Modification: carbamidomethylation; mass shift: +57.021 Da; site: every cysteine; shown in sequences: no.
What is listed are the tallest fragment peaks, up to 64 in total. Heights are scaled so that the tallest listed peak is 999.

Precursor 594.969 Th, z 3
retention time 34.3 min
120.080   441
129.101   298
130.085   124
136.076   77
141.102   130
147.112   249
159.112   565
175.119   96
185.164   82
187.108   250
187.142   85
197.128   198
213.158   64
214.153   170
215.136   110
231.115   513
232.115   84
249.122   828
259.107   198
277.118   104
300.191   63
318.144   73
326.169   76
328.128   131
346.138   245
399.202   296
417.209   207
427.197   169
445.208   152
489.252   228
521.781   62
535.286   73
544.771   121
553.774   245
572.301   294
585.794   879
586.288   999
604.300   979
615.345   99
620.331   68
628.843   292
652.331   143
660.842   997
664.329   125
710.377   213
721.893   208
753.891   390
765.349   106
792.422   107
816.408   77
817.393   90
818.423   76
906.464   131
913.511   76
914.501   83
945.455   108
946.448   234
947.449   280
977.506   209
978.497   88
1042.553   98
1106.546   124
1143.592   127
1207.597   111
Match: EFSVITEANKEM[Oxidation]QLK, probability 0.99
Elemental formula: C77H127N19O27S; Monoisotopic mass: 1781.8870 Da; Intensity explained: 65%; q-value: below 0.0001; Organism: Caenorhabditis elegans
Ion assignments: 120.080 is imm. F, 129.101 is y1-H2O, 130.085 is y1-NH3, 147.112 is y1, 159.112 is internal-SV-CO, 185.164 is internal-VI-CO, 187.108 is internal-SV, 187.142 is internal-IT-CO, 197.128 is internal-IT-H2O, 213.158 is internal-VI, 215.136 is internal-IT, 249.122 is a2, 259.107 is b2-H2O, 277.118 is b2, 300.191 is internal-SVI, 346.138 is b3-H2O, 445.208 is b4-H2O, 489.252 is y8²⁺, 521.781 is y9-CH4SO²⁺, 535.286 is y4, 544.771 is y9-H2O²⁺, 553.774 is y9²⁺, 572.301 is y10-CH4SO²⁺, 604.300 is y10²⁺, 628.843 is y11-CH4SO²⁺, 652.331 is y11-NH3²⁺, 660.842 is y11²⁺, 664.329 is y5, 710.377 is y12²⁺, 721.893 is y13-CH4SO²⁺, 753.891 is y13²⁺, 792.422 is y6, 818.423 is y14-H2O²⁺, 906.464 is y7, 913.511 is y8-CH4SO, 977.506 is y8, 1042.553 is y9-CH4SO, 1106.546 is y9, 1143.592 is y10-CH4SO, 1207.597 is y10

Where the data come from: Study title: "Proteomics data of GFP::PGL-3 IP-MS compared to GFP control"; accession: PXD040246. Sample from Caenorhabditis elegans. The sample: material: embryos; treatment: heat stress (26 °C); extract: GFP-Trap immunoprecipitation. Proteolysis was carried out with trypsin. Precursors were fragmented using HCD; instrument: Orbitrap Exploris 480.